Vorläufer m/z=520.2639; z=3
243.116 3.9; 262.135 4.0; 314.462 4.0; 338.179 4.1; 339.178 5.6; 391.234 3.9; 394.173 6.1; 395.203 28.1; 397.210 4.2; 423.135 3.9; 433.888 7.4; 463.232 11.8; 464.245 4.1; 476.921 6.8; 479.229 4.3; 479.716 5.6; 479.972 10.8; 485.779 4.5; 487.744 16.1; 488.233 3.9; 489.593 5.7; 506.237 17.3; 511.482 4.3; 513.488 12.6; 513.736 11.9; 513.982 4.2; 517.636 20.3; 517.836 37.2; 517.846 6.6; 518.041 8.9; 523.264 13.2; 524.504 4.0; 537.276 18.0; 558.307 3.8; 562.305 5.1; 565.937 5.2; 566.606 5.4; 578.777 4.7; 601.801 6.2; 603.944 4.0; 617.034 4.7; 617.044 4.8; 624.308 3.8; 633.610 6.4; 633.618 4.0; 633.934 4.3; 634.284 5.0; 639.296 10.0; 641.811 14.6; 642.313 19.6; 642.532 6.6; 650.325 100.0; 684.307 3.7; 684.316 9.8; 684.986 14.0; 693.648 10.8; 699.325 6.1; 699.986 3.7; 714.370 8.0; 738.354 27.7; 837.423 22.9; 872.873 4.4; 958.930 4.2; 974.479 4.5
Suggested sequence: MKPEVHVNYRATN 0.99
Modified residues: none; Formula: C67H107N21O20S; Matched intensity: 42%; Bonds covered: 8 of 12; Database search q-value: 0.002
What each peak is: 624.308 y5, 738.354 y6, 837.423 y7, 974.479 y8, 487.744 y8^2, 537.276 y9^2, 601.801 y10^2, 650.325 y11^2, 433.888 y11^3, 714.370 y12^2, 479.229 y8-NH3^2, 641.811 y11-NH3^2, 243.116 b2-NH3, 463.232 int PEVH, 642.313 y11-NH3^2 iso1

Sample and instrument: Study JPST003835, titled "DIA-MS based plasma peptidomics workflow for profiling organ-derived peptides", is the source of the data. The sample was obtained from Mus musculus. Recorded for this sample: material: kidney; extract: endogenous peptide extract. Proteolytic digestion was not part of the sample preparation. The mass spectrometer used for acquisition was timsTOF HT.